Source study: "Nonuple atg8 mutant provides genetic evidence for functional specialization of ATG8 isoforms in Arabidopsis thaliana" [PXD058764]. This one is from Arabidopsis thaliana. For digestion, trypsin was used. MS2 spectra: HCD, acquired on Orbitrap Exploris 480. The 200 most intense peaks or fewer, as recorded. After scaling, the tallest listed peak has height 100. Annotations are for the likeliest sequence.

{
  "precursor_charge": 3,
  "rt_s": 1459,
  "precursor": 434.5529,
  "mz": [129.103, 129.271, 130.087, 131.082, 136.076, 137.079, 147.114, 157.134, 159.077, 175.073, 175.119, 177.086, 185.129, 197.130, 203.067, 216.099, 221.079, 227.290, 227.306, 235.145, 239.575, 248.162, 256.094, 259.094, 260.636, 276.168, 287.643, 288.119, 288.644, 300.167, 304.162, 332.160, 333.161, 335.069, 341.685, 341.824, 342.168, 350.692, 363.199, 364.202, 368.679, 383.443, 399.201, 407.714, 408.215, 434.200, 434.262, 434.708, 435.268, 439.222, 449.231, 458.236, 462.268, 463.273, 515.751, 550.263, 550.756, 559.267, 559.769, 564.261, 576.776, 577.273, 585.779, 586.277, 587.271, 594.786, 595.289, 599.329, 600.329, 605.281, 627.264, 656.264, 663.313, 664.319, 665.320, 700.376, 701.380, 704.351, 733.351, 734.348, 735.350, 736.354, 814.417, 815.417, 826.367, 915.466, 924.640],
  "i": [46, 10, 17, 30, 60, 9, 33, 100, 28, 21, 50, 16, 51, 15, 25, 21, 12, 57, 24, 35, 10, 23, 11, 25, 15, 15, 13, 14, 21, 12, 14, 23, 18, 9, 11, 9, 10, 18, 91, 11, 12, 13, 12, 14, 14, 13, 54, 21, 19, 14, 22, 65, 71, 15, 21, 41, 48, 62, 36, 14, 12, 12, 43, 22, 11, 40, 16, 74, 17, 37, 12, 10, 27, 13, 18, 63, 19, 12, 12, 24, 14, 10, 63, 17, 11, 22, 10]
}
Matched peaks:
131.082 int. AS-CO
157.134 a2
159.077 int. AS
175.073 int. SD-CO
175.119 y1
185.129 b2
203.067 int. SD
216.099 int. TN
276.168 y2
300.167 y5 2+
341.685 y6-H2O 2+
350.692 y6 2+
363.199 y3
364.202 y3 M+1
399.201 y7-NH3 2+
407.714 y7 2+
408.215 y7 2+ M+1
449.231 y8-H2O 2+
458.236 y8 2+
462.268 y4
463.273 y4 M+1
515.751 y9 2+
550.263 y10-H2O 2+
550.756 y10-NH3 2+
559.267 y10 2+
559.769 y10 2+ M+1
585.779 y11-H2O 2+
586.277 y11-H2O 2+ M+1
594.786 y11 2+
595.289 y11 2+ M+1
599.329 y5
600.329 y5 M+1
700.376 y6
701.380 y6 M+1
814.417 y7
815.417 y7 M+1
915.466 y8
Candidates, best first:
1. IASDTNTHVSTR	0.99
Mods: none; Formula: C52H88N18O21; Calculated mass: 1300.6371 Da; Precursor mass error: -0.2 ppm; Bonds covered: 11 of 11; Precursor neutral mass: 1300.637 Da; Residues whose order the peaks leave open: none